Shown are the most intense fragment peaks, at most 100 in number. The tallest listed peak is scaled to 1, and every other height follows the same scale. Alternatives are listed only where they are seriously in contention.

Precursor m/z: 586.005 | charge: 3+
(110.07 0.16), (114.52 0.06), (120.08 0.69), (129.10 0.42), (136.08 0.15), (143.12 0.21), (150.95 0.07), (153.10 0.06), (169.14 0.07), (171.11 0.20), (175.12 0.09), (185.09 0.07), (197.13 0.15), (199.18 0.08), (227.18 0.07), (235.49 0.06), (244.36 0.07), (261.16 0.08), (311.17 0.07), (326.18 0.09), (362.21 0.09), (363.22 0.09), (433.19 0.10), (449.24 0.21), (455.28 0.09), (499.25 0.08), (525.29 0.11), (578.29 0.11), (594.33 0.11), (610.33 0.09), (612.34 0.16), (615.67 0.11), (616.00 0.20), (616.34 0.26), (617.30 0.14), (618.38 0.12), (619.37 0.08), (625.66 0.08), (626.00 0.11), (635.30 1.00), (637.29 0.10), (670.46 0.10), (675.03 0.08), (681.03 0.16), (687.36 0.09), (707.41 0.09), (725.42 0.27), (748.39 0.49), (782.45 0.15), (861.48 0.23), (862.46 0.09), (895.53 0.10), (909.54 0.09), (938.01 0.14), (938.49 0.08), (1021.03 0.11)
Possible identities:
1. VAPVNSTILLLGESGTGK (confidence 0.90)
Explained intensity: 42%
Cleavages seen: 8 of 17
Source protein: Nif-specific regulatory protein (DEACI_1610, A0A8S0VYX0)
Precursor neutral mass: 1754.993 Da
Annotated peaks: 635.30 is y7; 748.39 is y8; 129.10 is y1-H2O; 861.48 is y9; 449.24 is y5; 143.12 is a2; 171.11 is b2; 612.34 is internal PVNSTI; 782.45 is b8; 617.30 is y7-H2O; 578.29 is y6; 895.53 is b9; 362.21 is y4; 311.17 is internal PVN; 153.10 is b2-H2O

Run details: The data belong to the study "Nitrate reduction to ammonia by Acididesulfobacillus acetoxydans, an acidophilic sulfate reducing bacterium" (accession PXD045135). The material is from Acididesulfobacillus acetoxydans. enzyme=trypsin. Spectra from Orbitrap Exploris 480, fragmentation method HCD.